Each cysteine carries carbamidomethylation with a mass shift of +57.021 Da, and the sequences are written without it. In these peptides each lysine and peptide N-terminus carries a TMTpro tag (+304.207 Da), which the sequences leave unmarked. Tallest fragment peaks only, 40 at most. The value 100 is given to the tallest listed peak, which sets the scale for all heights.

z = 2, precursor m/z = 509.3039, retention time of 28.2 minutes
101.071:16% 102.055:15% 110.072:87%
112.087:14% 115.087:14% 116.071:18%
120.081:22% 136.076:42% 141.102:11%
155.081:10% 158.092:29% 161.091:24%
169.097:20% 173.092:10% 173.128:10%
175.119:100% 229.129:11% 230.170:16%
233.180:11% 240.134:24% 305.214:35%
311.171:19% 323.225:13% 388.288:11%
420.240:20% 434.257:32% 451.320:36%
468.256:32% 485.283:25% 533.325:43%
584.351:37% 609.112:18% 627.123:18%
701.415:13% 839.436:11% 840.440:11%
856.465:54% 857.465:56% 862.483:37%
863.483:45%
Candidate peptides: {"EVPAAAR": "95%"}
Mods: only the fixed ones; Elemental formula: C38[13C]7H77N11[15N]2O13; Calculated monoisotopic mass: 1016.5939 Da; Precursor error: -0.7 ppm; Bonds covered: 4 of 6; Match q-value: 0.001; Organism: Homo sapiens; Measured neutral mass: 1016.593 Da; Residues whose order the peaks leave open: P3-A4
Fragment ions: Imm-E (102.055), Imm-R-NH3 (112.087), y1-NH3 (158.092), y1 (175.119), y2-NH3 (229.129), int(PAA) (240.134), tag ion (305.214), int(PAAA) (311.171), b1 (434.257), y5-NH3 (468.256), y5 (485.283), b2 (533.325), y6 (584.351), b4 (701.415)

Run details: Sample species: Homo sapiens. Experimental condition: strain: HEK293; material: cells; fraction: 2. The peptides come from proteins digested with trypsin. The peptide ions were fragmented by HCD; the mass spectrometer was Q Exactive.